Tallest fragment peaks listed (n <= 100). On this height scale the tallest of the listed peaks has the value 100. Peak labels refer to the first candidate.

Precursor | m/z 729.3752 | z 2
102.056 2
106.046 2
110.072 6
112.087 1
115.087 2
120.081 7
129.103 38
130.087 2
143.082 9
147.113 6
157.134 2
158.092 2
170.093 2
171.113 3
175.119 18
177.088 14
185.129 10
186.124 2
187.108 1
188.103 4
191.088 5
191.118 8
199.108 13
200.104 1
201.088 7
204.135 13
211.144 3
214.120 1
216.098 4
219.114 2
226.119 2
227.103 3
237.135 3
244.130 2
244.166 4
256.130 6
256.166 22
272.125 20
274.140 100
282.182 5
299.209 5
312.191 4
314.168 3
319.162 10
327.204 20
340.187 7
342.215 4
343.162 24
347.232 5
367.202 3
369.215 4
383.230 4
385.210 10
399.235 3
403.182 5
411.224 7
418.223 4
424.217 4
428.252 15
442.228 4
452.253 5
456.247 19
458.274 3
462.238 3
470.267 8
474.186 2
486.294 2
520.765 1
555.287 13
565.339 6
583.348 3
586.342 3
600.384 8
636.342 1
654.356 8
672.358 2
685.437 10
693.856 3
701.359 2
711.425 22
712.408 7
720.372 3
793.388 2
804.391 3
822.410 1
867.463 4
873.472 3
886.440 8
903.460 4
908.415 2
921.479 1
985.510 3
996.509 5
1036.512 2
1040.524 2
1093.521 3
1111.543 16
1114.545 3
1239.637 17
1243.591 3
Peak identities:
102.056: Imm-E
110.072: Imm-H
120.081: Imm-F
129.103: y1-H2O
130.087: y1-NH3
147.113: y1
186.124: y2-H2O
187.108: y2-NH3
191.118: a2
204.135: y2
219.114: b2
272.125: int(VDG)
319.162: y3
343.162: int(ENV)
418.223: y4
442.228: int(ENVV)
462.238: b4
520.765: b9 2+
555.287: y5
636.342: y6-H2O
654.356: y6
693.856: y12 2+
720.372: precursor-H2O 2+
804.391: b7
867.463: y8
886.440: b8-NH3
903.460: b8
996.509: y9
1040.524: b9
1093.521: y10-H2O
1111.543: y10
1239.637: y11
Proposed sequence: AFKDENVVHVDGK
Reliability: high
Mods: none
Calculated monoisotopic mass: 1456.7310 Da
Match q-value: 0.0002
Taxon: Streptomyces rimosus
Residues the ladder does not order: N6-V7

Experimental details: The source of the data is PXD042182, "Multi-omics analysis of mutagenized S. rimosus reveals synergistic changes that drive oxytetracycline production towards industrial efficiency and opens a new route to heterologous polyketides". Derived from Streptomyces rimosus subsp. rimosus. The sample: material: cells. Digestion was done with trypsin. Instrument of acquisition: Q Exactive HF. The software merged each recognised isotope cluster into one peak at charge 1.